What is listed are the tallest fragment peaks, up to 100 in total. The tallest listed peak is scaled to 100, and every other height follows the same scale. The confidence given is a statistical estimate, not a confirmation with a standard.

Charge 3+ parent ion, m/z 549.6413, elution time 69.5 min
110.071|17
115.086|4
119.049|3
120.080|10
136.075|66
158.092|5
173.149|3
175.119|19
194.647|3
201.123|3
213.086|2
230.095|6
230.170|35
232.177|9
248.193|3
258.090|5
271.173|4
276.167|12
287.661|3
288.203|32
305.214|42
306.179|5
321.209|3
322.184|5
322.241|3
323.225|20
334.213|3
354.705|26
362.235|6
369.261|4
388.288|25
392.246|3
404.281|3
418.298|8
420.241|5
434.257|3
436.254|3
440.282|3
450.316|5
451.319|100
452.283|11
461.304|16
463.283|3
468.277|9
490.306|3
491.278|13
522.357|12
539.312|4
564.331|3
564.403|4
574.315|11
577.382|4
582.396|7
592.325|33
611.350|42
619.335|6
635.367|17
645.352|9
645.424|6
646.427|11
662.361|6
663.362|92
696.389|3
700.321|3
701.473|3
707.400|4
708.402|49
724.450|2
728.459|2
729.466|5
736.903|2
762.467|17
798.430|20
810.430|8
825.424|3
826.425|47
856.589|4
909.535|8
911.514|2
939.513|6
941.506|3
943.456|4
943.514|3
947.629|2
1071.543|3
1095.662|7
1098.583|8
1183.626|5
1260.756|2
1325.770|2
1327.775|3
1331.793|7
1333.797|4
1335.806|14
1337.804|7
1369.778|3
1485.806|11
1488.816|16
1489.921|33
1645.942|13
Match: [TMTpro]-GETAYLPC[Carbamidomethyl]K[TMTpro], 99%
PTMs: a TMTpro tag on the N-terminus, carbamidomethylation on C8 and a TMTpro tag on K9; Elemental formula: C61[13C]14H121N13[15N]4O21S; Calculated monoisotopic mass: 1645.8995 Da; Precursor error: +1.6 ppm; Backbone bonds with an ion: 8 of 8; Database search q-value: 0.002; Organism: Mus musculus; Observed mass: 1645.902 Da; Order not shown by the fragments: none
Marked peaks:
136.075	Imm-Y
230.095	internal PC[Carbamidomethyl]-CO
258.090	internal PC[Carbamidomethyl]
305.214	intact tag
306.179	y2++
354.705	y3++
362.235	b1
451.319	y1
463.283	a2
491.278	b2
564.331	a3
574.315	b3-H2O
592.325	b3
611.350	y2
635.367	a4
645.352	b4-H2O
663.362	b4
708.402	y3
798.430	a5
826.425	b5
911.514	a6
939.513	b6

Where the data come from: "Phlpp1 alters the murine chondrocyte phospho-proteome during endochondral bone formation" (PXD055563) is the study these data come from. Sample organism: Mus musculus. Sample details: material: chondrocytes; extract: total protein (unenriched); fraction: 05. The sample was digested using trypsin. The data come from Orbitrap Fusion Lumos.